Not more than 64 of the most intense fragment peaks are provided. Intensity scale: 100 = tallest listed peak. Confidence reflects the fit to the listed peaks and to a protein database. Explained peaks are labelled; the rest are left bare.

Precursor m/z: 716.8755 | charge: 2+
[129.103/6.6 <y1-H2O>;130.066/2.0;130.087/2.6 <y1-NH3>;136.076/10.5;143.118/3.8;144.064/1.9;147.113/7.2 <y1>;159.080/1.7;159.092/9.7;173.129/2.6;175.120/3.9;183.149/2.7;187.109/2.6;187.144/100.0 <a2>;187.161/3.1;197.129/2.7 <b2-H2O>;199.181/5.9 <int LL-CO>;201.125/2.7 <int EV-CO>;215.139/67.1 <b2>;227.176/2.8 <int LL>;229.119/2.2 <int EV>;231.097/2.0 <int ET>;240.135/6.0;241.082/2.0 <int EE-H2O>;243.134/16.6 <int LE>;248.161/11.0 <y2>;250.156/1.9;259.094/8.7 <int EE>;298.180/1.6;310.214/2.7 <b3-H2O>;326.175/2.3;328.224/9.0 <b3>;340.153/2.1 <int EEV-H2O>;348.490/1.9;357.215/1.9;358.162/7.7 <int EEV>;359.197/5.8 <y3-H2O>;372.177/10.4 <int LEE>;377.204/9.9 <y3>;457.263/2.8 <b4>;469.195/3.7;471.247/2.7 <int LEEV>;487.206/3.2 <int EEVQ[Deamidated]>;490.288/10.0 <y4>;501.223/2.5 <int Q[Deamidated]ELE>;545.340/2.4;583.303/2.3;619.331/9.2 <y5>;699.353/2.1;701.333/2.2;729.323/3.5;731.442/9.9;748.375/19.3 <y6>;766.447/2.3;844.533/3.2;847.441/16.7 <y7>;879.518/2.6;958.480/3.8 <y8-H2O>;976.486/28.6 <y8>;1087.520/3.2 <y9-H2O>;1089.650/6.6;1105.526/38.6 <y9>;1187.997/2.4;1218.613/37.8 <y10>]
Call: TLLEEVQ[Deamidated]ELETK
Match probability: 99%
Chemical formula: C62H105N13O25
Precursor neutral mass: 1431.736 Da
Residues the ladder does not order: T1-L2

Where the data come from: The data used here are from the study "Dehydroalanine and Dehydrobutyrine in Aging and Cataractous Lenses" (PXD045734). The sample analysed here came from Homo sapiens. The sample was digested using trypsin. Instrument = Q Exactive; fragmentation = HCD.